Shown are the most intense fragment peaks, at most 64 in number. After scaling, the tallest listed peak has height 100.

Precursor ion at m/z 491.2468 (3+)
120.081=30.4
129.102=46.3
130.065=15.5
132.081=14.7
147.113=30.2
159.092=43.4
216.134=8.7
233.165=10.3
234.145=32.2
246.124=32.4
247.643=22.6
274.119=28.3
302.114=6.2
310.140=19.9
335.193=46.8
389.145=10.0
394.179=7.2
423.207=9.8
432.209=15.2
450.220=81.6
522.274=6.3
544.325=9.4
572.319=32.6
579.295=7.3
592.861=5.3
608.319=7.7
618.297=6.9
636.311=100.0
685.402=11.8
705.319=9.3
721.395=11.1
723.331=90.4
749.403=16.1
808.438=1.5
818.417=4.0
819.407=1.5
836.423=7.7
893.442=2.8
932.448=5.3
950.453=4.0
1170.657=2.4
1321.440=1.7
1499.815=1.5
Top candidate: KM[Oxidation]FVGGLSWDTSK [0.99]
Formula: C66H102N16O20S; Precursor error: +0.6 ppm; Explained intensity: 82%; Bond coverage: 9 of 12; Taxon: Homo sapiens; Observed mass: 1470.719 Da; Termini: one end was not made by the enzyme; Stretches of unproven order: K1-F3, S8-W9
Peak assignments: 636.311 is b6; 723.331 is y6; 450.220 is y4; 335.193 is y3; 129.102 is y1-H2O; 572.319 is b6-CH4SO; 246.124 is int(SW-CO); 234.145 is y2; 120.081 is immonium F; 147.113 is y1; 274.119 is int(SW); 310.140 is y5-NH3^2; 749.403 is b7; 432.209 is y4-H2O; 685.402 is b7-CH4SO; 389.145 is int(SWD); 423.207 is b3; 705.319 is y6-H2O; 216.134 is y2-H2O; 608.319 is a6; 579.295 is b5; 394.179 is int(M[Oxidation]FV); 522.274 is b4; 302.114 is int(WD); 932.448 is y9-H2O; 818.417 is b8-H2O; 950.453 is y9; 893.442 is y8; 819.407 is b8-NH3

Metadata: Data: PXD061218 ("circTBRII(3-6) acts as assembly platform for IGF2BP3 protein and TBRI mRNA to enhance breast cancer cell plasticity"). Sample from Homo sapiens. Experimental condition: strain: MDA-MB-231; material: cell lysate; extract: RNA pull-down with biotinylated antisense probe, on-bead tryptic digest. Protease: trypsin. Measured on Orbitrap Exploris 480 (HCD).